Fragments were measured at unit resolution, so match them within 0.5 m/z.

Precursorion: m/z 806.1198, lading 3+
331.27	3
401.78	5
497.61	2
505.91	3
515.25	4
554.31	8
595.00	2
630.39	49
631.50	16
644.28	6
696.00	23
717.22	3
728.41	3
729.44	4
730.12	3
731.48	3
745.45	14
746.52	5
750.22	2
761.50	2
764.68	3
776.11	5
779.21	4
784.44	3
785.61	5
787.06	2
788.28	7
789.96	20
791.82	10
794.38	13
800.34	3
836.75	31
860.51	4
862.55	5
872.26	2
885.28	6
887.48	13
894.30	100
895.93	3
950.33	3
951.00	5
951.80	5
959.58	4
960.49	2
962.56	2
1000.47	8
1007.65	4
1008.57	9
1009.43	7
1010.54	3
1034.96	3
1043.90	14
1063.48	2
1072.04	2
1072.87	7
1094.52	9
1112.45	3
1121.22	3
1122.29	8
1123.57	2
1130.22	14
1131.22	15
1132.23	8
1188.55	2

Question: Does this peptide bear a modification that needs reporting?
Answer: Yes, it is modified: a TMT 6/10/11-plex tag on the N-terminus and carbamidomethylation on C7.

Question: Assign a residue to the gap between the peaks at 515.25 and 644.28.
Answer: Measured gap 129.03 versus residue mass 129.04: a match to glutamate (E).

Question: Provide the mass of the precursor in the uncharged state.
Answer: Neutral mass: 2415.338 Da; formula: (m/z − 1.00728) × 3.

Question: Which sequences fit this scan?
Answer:
#1 (+229.16)-TAIESAC(+57.02)LLLRVDDIVSGVR | firm, 99%

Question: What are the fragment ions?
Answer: b14^2+ = 894.30, y6 = 630.39, b13^2+ = 836.75, y6 isotope = 631.50, y19^2+ or b17^2+ = 1043.90, y7 = 745.45, y16^2+ = 887.48, b16^2+ = 1000.47, b4 = 644.28, y7 isotope = 746.52, b3 = 515.25, y9 = 959.58, b11^2+ = 729.44, y8 = 860.51, b5 = 731.48, b6-H2O = 784.44, b18^2+ = 1072.04, b7 = 962.56, b9 = 1188.55, y9 isotope = 960.49

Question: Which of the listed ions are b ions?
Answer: b3, b4, b5, b7, b9, b11, b13, b14, b16 and b18.

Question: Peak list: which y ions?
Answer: y6, y7, y8, y9 and y16.